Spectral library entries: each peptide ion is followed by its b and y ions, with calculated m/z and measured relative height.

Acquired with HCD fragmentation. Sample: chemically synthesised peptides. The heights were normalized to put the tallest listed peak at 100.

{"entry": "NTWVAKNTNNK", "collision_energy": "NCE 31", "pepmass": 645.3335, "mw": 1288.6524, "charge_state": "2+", "mzs": [147.1128, 216.0979, 261.1557, 375.1987, 395.2143, 402.1772, 444.7485, 476.2463, 501.2456, 537.7881, 572.2827, 588.3120, 590.2892, 700.3777, 718.3842, 789.4213, 814.4206, 888.4897, 1029.5112, 1074.5691], "intensities": [10, 46, 12, 6, 3, 43, 9, 7, 15, 64, 8, 26, 23, 3, 33, 100, 5, 66, 5, 37], "ann": ["y1", "b2", "y2", "y3", "y7++", "b3", "y8++", "y4", "b4", "y9++", "b5", "y10++", "y5", "b6", "y6", "y7", "b7", "y8", "b9", "y9"]}

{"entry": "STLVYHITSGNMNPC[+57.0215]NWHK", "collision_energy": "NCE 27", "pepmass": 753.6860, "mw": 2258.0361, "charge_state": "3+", "mzs": [147.1128, 189.0870, 302.1711, 401.2395, 421.1923, 470.2510, 478.2138, 543.7340, 564.3028, 584.2939, 587.2986, 652.8188, 701.3617, 709.8403, 723.3061, 779.8481, 814.4457, 841.3774, 848.3776, 915.4935, 929.9092, 955.4203, 979.4434, 1002.5255, 1035.9855, 1056.9725, 1059.5470, 1086.4608, 1173.5898, 1257.5251, 1304.6304, 1418.6732, 1445.6049, 1558.6890], "intensities": [7, 13, 13, 12, 57, 4, 11, 4, 3, 7, 12, 10, 12, 6, 8, 6, 10, 100, 21, 7, 23, 22, 11, 3, 12, 3, 4, 4, 37, 3, 12, 13, 5, 3], "ann": ["y1", "b2", "b3", "b4", "y6++", "y3", "y7++", "y8++", "b5", "y4", "b11++", "b12++", "b6", "b13++", "y12++", "y13++", "b7", "y6", "y14++", "b8", "y15++", "y7", "y16++", "b9", "y17++", "b18++", "b10", "y8", "b11", "y10", "b12", "b13", "y12", "y13"]}

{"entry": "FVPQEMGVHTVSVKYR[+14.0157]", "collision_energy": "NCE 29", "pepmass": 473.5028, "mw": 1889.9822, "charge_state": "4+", "mzs": [189.1346, 240.6501, 247.1441, 333.7003, 335.1943, 352.1979, 383.2345, 430.9044, 433.7584, 473.9186, 480.2929, 502.2878, 516.6048, 548.9557, 579.3613, 580.3328, 601.2980, 645.8530, 666.3933, 710.3743, 765.4617, 774.4036, 866.5094, 1003.5684], "intensities": [7, 2, 20, 4, 6, 14, 2, 3, 9, 4, 12, 25, 1, 100, 7, 14, 2, 14, 30, 39, 19, 20, 22, 7], "ann": ["y1", "y3++", "b2", "y5++", "y8+++", "y2", "y6++", "y11+++", "y7++", "y12+++", "y3", "y8++", "y13+++", "y14+++", "y4", "y10++", "b5", "y11++", "y5", "y12++", "y6", "y13++", "y7", "y8"]}

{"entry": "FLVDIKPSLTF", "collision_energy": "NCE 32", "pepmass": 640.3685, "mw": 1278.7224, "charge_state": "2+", "mzs": [166.0863, 261.1598, 267.1339, 360.2282, 475.2551, 564.3028, 588.3392, 692.3978, 805.4818, 920.5088, 1019.5771], "intensities": [61, 100, 32, 8, 18, 72, 6, 30, 33, 35, 53], "ann": ["y1", "b2", "y2", "b3", "b4", "y5", "b5", "y6", "y7", "y8", "y9"]}

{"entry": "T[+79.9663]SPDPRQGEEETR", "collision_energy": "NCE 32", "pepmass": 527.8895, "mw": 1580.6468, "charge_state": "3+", "mzs": [276.1666, 534.2518, 551.2678, 608.7812, 657.3077, 700.8237], "intensities": [5, 2, 100, 4, 12, 13], "ann": ["y2", "y4", "y9++", "y10++", "y11++", "y12++"]}

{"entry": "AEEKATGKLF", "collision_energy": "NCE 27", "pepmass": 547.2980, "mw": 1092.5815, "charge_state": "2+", "mzs": [166.0863, 201.0870, 279.1703, 330.1296, 408.2165, 447.2582, 464.2867, 464.7585, 529.2617, 565.3344, 630.3093, 636.3715, 764.4665, 815.4258, 893.5091], "intensities": [38, 50, 50, 12, 25, 75, 25, 100, 25, 25, 12, 38, 25, 62, 25], "ann": ["y1", "b2", "y2", "b3", "b8++", "y8++", "y4", "b9++", "b5", "y5", "b6", "y6", "y7", "b8", "y8"]}

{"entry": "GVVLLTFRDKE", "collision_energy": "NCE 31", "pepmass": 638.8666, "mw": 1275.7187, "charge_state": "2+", "mzs": [148.0604, 157.0972, 256.1656, 369.2496, 454.7455, 482.3337, 511.2875, 547.2834, 560.8217, 565.3400, 694.3519, 795.3995, 908.4836, 1001.5778, 1021.5677, 1120.6361], "intensities": [27, 25, 100, 37, 16, 10, 39, 10, 33, 29, 21, 91, 88, 6, 58, 17], "ann": ["y1", "b2", "b3", "b4", "y7++", "b5", "y8++", "y4", "y9++", "b10++", "y5", "y6", "y7", "b9", "y8", "y9"]}

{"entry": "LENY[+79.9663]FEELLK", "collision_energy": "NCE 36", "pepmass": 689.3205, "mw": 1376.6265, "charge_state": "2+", "mzs": [147.1128, 243.1339, 260.1969, 357.1768, 373.2809, 502.3235, 568.2572, 600.2065, 631.3661, 747.2750, 778.4345, 876.3175, 1005.3601, 1021.4642, 1135.5071, 1264.5497], "intensities": [88, 100, 83, 20, 59, 65, 2, 19, 60, 7, 74, 28, 10, 54, 82, 4], "ann": ["y1", "b2", "y2", "b3", "y3", "y4", "y8++", "b4", "y5", "b5", "y6", "b6", "b7", "y7", "y8", "y9"]}

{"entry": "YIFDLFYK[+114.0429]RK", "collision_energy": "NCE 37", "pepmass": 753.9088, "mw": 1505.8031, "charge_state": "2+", "mzs": [147.1128, 277.1547, 303.2139, 424.2231, 428.2454, 484.7874, 539.2500, 542.3009, 545.3518, 615.8351, 672.3771, 708.4152, 855.4835, 968.5676, 1083.5946, 1230.6630, 1343.7471], "intensities": [2, 45, 12, 4, 10, 17, 14, 10, 16, 25, 7, 53, 73, 68, 54, 100, 5], "ann": ["y1", "b2", "y2", "b3", "y5++", "y6++", "b4", "y7++", "y3", "y8++", "y9++", "y4", "y5", "y6", "y7", "y8", "y9"]}

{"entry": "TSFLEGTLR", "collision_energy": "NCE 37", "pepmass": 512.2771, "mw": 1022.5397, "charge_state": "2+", "mzs": [175.1190, 189.0870, 288.2030, 336.1554, 389.2507, 446.2722, 575.3148, 688.3988, 835.4672, 922.4993], "intensities": [45, 16, 6, 4, 4, 56, 86, 100, 47, 13], "ann": ["y1", "b2", "y2", "b3", "y3", "y4", "y5", "y6", "y7", "y8"]}

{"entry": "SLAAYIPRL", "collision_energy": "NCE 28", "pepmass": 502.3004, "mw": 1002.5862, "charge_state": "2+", "mzs": [132.1019, 201.1234, 272.1605, 331.2052, 343.1976, 385.2558, 402.2423, 498.3398, 506.2609, 619.3450, 661.4032, 732.4403, 803.4774], "intensities": [5, 52, 32, 2, 6, 24, 1, 21, 2, 2, 53, 49, 100], "ann": ["y1", "b2", "b3", "y5++", "b4", "y3", "y7++", "y4", "b5", "b6", "y5", "y6", "y7"]}

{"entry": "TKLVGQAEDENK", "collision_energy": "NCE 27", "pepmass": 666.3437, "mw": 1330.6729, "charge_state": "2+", "mzs": [147.1128, 230.1499, 261.1557, 343.2340, 390.1983, 442.3024, 499.3239, 505.2253, 551.7724, 615.8199, 627.3824, 634.2679, 698.4196, 705.3050, 827.4622, 833.3635, 890.3850, 942.4891, 989.4534, 1071.5317, 1102.5375, 1185.5746], "intensities": [7, 74, 23, 42, 14, 41, 6, 10, 4, 16, 8, 10, 5, 19, 7, 8, 100, 16, 71, 13, 91, 7], "ann": ["y1", "b2", "y2", "b3", "y3", "b4", "b5", "y4", "y10++", "y11++", "b6", "y5", "b7", "y6", "b8", "y7", "y8", "b9", "y9", "b10", "y10", "b11"]}

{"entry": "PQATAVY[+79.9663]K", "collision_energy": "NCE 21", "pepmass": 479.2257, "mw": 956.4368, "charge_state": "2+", "mzs": [147.1128, 226.1186, 297.1557, 390.1425, 430.6993, 489.2109, 560.2480, 661.2957, 732.3328, 860.3914], "intensities": [12, 62, 21, 13, 11, 11, 15, 32, 100, 16], "ann": ["y1", "b2", "b3", "y2", "y7++", "y3", "y4", "y5", "y6", "y7"]}

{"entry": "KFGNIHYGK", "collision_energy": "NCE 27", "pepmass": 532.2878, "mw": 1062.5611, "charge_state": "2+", "mzs": [147.1128, 204.1343, 367.1976, 468.2403, 504.2565, 560.3191, 697.3780, 788.4050, 860.4413, 917.4628, 935.4734], "intensities": [71, 29, 43, 43, 29, 14, 29, 57, 29, 14, 100], "ann": ["y1", "y2", "y3", "y8++", "y4", "b5", "b6", "y7", "b7", "b8", "y8"]}